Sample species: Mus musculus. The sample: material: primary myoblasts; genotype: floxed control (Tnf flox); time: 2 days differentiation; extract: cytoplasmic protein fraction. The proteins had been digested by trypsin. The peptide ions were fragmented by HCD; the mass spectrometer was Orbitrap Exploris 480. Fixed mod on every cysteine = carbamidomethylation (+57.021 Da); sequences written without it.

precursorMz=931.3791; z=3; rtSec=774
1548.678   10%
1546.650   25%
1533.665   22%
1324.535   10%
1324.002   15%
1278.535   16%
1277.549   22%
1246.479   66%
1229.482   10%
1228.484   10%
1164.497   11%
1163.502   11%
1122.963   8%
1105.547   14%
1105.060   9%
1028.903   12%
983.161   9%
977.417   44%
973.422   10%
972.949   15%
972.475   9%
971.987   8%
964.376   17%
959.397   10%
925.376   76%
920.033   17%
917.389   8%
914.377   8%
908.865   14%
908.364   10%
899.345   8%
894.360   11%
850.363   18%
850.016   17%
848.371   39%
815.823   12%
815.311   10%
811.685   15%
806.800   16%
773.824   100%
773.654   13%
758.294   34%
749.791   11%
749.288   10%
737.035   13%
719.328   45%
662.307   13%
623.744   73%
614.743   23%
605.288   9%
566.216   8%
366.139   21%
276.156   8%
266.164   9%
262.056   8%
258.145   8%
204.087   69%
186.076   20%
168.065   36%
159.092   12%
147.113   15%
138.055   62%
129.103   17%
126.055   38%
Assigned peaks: y1-H2O = 129.103, y1 = 147.113, imm W = 159.092, y2-H2O = 258.145, y2 = 276.156, y7 = 605.288, b10-H2O(2+) = 614.743, b10(2+) = 623.744, y8 = 662.307, y9 = 719.328, b13-H2O(2+) = 749.288, b13-NH3(2+) = 749.791, b13(2+) = 758.294, y16(2+) = 773.824, b14-NH3(2+) = 806.800, b14(2+) = 815.311, y10 = 848.371, y24(3+) = 850.016, b15-H2O(2+) = 899.345, b15(2+) = 908.364, b15(2+) 13C = 908.865, precursor-H2O(3+) = 925.376, y11-H2O = 959.397, b16-NH3(2+) = 964.376, y11 = 977.417, b17-NH3(2+) = 1028.903, y12 = 1163.502, y12 13C = 1164.497, b10-H2O = 1228.484, b10-H2O 13C = 1229.482, b10 = 1246.479, y13 = 1277.549, y16 = 1546.650
Assignment: EDDDNEKREDPGDNWEEGGGGSGAEK [90%]
Mods: none
Chemical formula: C110H162N34O52
Calculated mass: 2791.1077 Da
Precursor mass error: +2.8 ppm
Bond coverage: 11 of 25
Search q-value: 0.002
Organism: Mus musculus
Precursor neutral mass: 2791.115 Da
Order taken from the database: E1-D2, D3-D10, P11-D13, G20-A24